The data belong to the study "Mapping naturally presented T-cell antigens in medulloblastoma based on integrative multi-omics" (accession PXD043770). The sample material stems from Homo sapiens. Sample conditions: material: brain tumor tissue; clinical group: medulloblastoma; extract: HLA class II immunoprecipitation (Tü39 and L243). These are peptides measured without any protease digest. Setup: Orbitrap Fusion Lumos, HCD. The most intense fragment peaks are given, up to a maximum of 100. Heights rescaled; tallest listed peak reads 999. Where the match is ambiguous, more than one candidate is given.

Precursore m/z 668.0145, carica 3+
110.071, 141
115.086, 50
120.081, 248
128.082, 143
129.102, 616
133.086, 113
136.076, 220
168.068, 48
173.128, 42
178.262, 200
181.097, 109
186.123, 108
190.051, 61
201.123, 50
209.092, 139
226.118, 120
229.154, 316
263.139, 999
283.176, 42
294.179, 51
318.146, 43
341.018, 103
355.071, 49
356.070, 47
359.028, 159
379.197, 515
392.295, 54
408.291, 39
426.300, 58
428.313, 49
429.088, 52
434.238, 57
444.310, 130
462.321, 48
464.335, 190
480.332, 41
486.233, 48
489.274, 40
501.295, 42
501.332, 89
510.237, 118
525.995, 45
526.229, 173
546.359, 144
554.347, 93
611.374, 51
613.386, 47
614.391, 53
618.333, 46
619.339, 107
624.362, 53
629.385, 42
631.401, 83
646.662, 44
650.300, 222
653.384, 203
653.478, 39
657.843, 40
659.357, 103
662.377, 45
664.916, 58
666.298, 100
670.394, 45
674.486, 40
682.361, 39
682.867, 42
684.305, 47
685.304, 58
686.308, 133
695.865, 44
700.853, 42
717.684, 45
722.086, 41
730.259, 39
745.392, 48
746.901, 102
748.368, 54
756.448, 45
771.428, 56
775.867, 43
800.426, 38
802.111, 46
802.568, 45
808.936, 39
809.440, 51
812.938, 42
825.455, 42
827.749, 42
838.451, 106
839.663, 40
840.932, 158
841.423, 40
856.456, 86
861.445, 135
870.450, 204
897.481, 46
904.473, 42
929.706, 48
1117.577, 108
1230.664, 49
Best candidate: [-17.0265]-QPLGMISLM[+15.9949]KRPPGFSPF [0.80]; [-17.0265]-QPLGM[+15.9949]ISLMKRPPGFSPF [0.10]
Taxon: Homo sapiens | Precursor neutral mass: 2001.022 Da
Assigned peaks for the first candidate:
| m/z | ion |
|---|---|
| 120.081 | imm(F) |
| 181.097 | a2 |
| 209.092 | b2 |
| 263.139 | y2 |
| 294.179 | a3 |
| 379.197 | b4 |
| 486.233 | int(PPGFS) |
| 510.237 | b5 |
| 746.901 | y13++ |
| 748.368 | y7 |
| 808.936 | y15-CH4SO++ |
| 809.440 | y15-CH4SO++ 13C |
| 840.932 | y15++ |
| 861.445 | b16-H2O++ |
| 870.450 | b16++ |
| 897.481 | y16++ |
| 904.473 | y8 |